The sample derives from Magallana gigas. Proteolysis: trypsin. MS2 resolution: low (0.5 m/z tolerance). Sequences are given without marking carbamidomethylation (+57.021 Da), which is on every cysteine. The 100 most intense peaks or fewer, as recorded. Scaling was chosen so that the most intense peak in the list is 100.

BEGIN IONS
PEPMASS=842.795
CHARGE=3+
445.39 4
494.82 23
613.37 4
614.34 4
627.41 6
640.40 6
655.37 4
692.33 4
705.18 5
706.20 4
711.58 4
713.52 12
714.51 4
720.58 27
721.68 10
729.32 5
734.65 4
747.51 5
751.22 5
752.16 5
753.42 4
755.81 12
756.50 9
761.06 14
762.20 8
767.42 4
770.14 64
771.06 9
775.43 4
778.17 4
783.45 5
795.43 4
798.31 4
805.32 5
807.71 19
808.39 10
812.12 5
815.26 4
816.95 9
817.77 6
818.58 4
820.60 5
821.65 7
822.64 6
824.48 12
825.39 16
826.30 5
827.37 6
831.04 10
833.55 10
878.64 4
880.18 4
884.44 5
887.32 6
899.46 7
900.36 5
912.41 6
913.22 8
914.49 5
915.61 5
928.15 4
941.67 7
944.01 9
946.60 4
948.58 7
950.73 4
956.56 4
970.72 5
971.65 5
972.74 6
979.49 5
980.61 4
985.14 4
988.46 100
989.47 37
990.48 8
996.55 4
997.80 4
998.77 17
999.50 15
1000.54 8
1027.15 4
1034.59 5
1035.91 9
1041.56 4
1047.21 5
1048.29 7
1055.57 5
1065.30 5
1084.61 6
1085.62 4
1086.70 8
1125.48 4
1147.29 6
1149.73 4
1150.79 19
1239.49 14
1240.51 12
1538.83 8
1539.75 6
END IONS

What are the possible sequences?
LLGATAIEDKLQEGVPETISNLSK [0.99]

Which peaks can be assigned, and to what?
494.82 y9++; 627.41 b12++; 640.40 b7; 720.58 b14++; 761.06 b15-H2O++; 770.14 b15++; 884.44 b9; 944.01 y17++; 988.46 y9; 989.47 y9 13C; 1035.91 y19++; 1086.70 y20++; 1150.79 y22++; 1538.83 b15; 1539.75 b15 13C

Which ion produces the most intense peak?
That peak, m/z 988.46, is y9: the last 9 residues (PETISNLSK), charge 1+.

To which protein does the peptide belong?
Phospholipid-transporting ATPase (CGI_10023758, K1QAT2), residues 725 to 748 (other genes whose proteins hold it: 1).

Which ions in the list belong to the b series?
b7, b9, b12, b14 and b15.

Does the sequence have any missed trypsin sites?
The count is 1, after K10.